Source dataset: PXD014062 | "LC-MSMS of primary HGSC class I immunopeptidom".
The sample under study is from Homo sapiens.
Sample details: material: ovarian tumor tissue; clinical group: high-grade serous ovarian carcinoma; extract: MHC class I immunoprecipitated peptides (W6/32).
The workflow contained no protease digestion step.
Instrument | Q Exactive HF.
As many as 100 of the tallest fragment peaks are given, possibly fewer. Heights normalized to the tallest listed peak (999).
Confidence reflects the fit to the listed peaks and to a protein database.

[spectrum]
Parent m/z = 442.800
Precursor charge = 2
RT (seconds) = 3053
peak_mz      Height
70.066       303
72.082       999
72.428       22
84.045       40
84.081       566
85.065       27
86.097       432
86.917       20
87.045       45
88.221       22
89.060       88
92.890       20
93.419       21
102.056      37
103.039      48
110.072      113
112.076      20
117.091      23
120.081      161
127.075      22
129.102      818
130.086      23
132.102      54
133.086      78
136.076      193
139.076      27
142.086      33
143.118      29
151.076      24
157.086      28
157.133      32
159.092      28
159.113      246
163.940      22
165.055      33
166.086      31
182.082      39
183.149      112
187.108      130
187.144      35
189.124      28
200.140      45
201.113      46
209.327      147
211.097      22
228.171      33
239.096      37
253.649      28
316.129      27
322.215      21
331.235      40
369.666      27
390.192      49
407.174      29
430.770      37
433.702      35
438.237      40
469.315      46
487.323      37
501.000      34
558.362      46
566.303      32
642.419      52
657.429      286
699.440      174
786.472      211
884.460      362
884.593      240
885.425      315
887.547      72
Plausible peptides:
1. KVVAKGLGL (prob. 99%)
Mods: none | Calculated mass: 883.5855 Da | Protein: Filamin-A (FLNA, P21333) | Location: 2559-2567 | Observed mass: 883.585 Da | Stretches of unproven order: K1-V2, K5-L7
Ions assigned:
mz,ion
72.082,imm(V)
84.081,imm(K-NH3)
86.097,imm(L/I)
132.102,y1
189.124,y2
228.171,b2
487.323,y5
558.362,y6
657.429,y7
884.593,precursor